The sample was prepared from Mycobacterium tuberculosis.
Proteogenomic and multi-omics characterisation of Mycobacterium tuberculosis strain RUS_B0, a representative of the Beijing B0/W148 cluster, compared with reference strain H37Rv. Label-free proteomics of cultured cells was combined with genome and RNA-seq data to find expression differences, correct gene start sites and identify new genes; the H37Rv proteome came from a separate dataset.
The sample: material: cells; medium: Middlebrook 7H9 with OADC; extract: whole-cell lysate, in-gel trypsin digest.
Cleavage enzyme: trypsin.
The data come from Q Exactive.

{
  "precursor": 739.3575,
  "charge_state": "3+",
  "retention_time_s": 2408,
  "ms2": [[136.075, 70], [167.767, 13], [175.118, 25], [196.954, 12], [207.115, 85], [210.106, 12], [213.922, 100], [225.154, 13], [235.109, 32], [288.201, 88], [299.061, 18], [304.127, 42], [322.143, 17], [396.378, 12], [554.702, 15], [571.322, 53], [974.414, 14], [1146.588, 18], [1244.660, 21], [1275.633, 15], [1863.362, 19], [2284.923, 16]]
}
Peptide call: AYSAPESEHVTGGPYVPADLR
Estimated confidence: highly likely
Modified residues: none | Elemental formula: C98H146N26O33 | Monoisotopic mass: 2215.0546 Da | Intensity explained: 61% | Source protein: Probable transport accessory protein MmpS3 (mmpS3, P9WJT1) | Protein positions: 56-76 | Taxon: Mycobacterium tuberculosis
Peak identities:
m/z 136.075: immonium Y
m/z 175.118: y1
m/z 207.115: a2
m/z 235.109: b2
m/z 288.201: y2
m/z 304.127: b3-18
m/z 322.143: b3
m/z 571.322: y5
m/z 1244.660: y12